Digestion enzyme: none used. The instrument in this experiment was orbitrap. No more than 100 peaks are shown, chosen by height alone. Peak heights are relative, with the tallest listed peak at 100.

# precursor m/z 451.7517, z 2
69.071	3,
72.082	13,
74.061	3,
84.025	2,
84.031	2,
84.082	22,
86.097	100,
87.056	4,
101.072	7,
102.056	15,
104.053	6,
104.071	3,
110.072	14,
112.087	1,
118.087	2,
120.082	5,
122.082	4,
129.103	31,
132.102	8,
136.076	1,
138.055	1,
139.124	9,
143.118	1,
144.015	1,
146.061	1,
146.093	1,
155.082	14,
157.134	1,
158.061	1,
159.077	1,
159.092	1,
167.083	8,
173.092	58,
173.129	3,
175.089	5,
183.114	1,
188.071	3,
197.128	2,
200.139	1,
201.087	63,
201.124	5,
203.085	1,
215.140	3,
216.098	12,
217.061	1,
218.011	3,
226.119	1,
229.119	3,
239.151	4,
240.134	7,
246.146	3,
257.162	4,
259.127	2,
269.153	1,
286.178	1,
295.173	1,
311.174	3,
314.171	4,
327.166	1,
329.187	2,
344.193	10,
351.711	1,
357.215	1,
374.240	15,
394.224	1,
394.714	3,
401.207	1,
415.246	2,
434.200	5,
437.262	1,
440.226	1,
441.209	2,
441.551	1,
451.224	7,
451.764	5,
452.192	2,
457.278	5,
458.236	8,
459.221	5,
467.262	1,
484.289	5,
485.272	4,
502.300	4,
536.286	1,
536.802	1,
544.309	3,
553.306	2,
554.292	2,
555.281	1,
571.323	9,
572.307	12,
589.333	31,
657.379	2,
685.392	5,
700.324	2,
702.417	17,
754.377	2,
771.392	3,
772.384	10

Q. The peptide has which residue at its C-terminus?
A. L/I = leucine or isoleucine.

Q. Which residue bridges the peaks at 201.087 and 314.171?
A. The interval measures 113.084 and matches leucine or isoleucine (L/I), residue mass 113.084.

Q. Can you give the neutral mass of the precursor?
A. 901.489 Da, i.e. (m/z − 1.00728) × 2.

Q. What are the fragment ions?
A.
* 132.102 = y1
* 246.146 = y2
* 374.240 = y3
* 502.300 = y4
* 589.333 = y5
* 295.173 = y5++
* 702.417 = y6
* 351.711 = y6++
* 201.087 = b2
* 314.171 = b3
* 401.207 = b4
* 771.392 = b7
* 229.119 = y2-NH3
* 357.215 = y3-NH3
* 484.289 = y4-H2O
* 485.272 = y4-NH3
* 571.323 = y5-H2O
* 572.307 = y5-NH3
* 685.392 = y6-NH3
* 754.377 = b7-NH3
* 173.092 = a2
* 286.178 = a3
* 173.129 = int. IS-CO
* 183.114 = int. IS-H2O
* 201.124 = int. IS
* 216.098 = int. SQ
* 257.162 = int. QK
* 344.193 = int. SQK
* 457.278 = int. ISQK
* 458.236 = int. SQKN
* 84.082 = immonium K-NH3
* 86.097 = immonium L/I
* 87.056 = immonium N
* 101.072 = immonium Q
* 102.056 = immonium E

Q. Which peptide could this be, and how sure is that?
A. AEISQKNI
Match confidence: 99%